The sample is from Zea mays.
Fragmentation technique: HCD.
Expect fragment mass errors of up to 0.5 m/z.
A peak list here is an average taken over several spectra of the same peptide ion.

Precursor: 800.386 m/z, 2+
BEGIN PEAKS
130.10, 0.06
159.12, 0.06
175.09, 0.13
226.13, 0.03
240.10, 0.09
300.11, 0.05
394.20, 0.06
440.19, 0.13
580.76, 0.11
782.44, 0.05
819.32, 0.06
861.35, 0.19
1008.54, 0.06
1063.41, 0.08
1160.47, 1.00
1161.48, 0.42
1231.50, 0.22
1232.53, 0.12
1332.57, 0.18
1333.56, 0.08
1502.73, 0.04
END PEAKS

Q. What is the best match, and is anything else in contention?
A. PGLTAPSDYAEEPPR 99%

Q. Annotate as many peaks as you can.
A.
y1: 175.09
a3: 240.10
b5: 440.19
y10^2+: 580.76
y7: 861.35
y9: 1063.41
y10: 1160.47
y10 13C: 1161.48
y11 or b12: 1231.50
y12: 1332.57
y12 13C: 1333.56
y14: 1502.73

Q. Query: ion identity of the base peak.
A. At m/z 1160.47 the ion is y10, which denotes the last 10 residues (PSDYAEEPPR), charge 1+.